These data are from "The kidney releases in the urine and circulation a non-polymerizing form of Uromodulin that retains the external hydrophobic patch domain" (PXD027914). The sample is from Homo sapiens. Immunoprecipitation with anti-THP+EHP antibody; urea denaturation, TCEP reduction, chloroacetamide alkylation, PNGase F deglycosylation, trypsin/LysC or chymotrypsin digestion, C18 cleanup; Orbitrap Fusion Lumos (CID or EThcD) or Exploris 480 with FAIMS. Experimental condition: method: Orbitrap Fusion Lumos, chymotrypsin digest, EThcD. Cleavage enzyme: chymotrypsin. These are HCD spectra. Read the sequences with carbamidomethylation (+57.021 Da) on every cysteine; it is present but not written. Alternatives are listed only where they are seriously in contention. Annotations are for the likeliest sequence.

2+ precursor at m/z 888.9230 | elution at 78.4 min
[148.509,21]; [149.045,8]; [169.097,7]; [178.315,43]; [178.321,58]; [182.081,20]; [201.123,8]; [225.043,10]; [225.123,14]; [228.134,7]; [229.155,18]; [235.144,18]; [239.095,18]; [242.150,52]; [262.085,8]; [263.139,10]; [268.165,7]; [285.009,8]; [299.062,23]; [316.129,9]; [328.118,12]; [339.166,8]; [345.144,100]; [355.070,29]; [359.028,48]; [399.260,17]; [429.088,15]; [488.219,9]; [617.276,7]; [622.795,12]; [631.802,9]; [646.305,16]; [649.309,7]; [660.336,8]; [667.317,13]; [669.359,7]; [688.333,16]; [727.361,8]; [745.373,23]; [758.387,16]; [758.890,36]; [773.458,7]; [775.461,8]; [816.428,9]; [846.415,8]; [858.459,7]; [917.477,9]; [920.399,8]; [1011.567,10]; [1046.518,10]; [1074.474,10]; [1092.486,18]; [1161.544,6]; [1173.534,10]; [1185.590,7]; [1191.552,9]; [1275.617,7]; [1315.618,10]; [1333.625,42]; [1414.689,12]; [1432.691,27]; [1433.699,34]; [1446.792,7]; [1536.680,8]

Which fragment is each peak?
y1 = 182.081; y2 = 345.144; b2 = 242.150; b4 = 488.219; b6 = 688.333; b7 = 816.428; b8 = 917.477; b9 = 1046.518; b10 = 1161.544; b11^2 = 631.802; b12 = 1333.625; b12^2 = 667.317; b13 = 1432.691; b2-NH3 = 225.123; b11-H2O^2 = 622.795; b12-H2O = 1315.618; b13-H2O = 1414.689; a6 = 660.336; b13 13C = 1433.699

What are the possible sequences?
LQMN[Deamidated]SLKTEDTAVYY (98%)

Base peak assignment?
The ion at m/z 345.144 is y2, corresponding to the last 2 residues (YY), charge 1+.

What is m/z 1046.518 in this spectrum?
m/z 1046.518 = b9; the first 9 residues (LQMNSLKTE), charge 1+.

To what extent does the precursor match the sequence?
Error +1.5 ppm vs. calculated m/z 888.9217.